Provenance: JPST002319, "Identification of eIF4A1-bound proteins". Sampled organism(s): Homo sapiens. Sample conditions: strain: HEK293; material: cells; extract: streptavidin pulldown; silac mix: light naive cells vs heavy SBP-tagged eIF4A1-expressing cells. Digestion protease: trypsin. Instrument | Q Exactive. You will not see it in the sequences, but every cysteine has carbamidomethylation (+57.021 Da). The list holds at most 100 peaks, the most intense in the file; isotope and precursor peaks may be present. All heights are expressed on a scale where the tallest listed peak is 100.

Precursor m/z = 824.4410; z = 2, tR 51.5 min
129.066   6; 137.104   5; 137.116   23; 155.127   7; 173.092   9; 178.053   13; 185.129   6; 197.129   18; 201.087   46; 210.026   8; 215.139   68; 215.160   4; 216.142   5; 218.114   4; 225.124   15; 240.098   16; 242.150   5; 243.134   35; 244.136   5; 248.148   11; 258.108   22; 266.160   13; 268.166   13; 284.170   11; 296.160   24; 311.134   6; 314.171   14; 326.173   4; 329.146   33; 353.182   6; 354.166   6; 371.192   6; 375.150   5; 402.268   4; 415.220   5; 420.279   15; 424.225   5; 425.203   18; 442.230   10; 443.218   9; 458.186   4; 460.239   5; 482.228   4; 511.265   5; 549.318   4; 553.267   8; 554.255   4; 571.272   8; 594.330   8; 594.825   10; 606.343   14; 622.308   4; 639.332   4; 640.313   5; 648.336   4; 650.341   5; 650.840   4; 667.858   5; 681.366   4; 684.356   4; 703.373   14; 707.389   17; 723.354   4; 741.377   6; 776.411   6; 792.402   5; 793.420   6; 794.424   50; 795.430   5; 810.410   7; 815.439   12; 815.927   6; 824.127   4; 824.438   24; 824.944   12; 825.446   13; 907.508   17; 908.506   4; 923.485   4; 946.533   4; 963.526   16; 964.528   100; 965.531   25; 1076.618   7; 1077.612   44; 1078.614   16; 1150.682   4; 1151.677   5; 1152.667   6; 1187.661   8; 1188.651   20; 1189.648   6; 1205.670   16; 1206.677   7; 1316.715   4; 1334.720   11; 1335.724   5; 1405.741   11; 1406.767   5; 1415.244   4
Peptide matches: {"ELAEQLGLSTGEK[Label:13C(6)15N(2)]EK[Label:13C(6)15N(2)]": "99%"}
Formula: C57[13C]12H118N14[15N]4O27; Theoretical neutral mass: 1646.8698 Da; Precursor mass error: -1.4 ppm; Share of listed intensity explained: 81%; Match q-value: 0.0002; From protein: Eukaryotic translation initiation factor 3 subunit G (EIF3G, O75821); Measured neutral mass: 1646.867 Da; Stretches of unproven order: E1-L2
Fragment assignments:
137.12	y1-H2O
155.13	y1
173.09	internal AE-CO
185.13	internal LA
201.09	internal AE
215.14	a2
216.14	a2 isotope
225.12	b2-H2O
240.10	internal EQ-H2O
242.15	internal QL
243.13	b2
244.14	b2 isotope
258.11	internal EQ
266.16	y2-H2O
284.17	y2
296.16	b3-H2O
311.13	internal AEQ-H2O
314.17	b3
329.15	internal AEQ
353.18	internal EQL-H2O
371.19	internal EQL
375.15	internal STGE
402.27	y3-H2O
415.22	a4
420.28	y3
424.23	internal TGEK[Label:13C(6)15N(2)]
425.20	b4-H2O
442.23	internal LAEQ
443.22	b4
549.32	y4
553.27	b5-H2O
571.27	b5
594.33	y11-H2O++
594.83	y11-NH3++
606.34	y5
667.86	y12++
684.36	b6
703.37	y13++
707.39	y6
741.38	b7
776.41	y7-H2O
794.42	y7
795.43	y7 isotope
815.44	precursor-H2O++
815.93	precursor-NH3++
824.44	precursor++
824.94	precursor++ isotope
825.45	precursor++ 2nd isotope
907.51	y8
908.51	y8 isotope
923.49	b9-H2O
964.53	y9
965.53	y9 isotope
1077.61	y10
1078.61	y10 isotope
1187.66	y11-H2O
1188.65	y11-NH3
1189.65	y11-NH3 isotope
1205.67	y11
1206.68	y11 isotope
1334.72	y12
1335.72	y12 isotope
1405.74	y13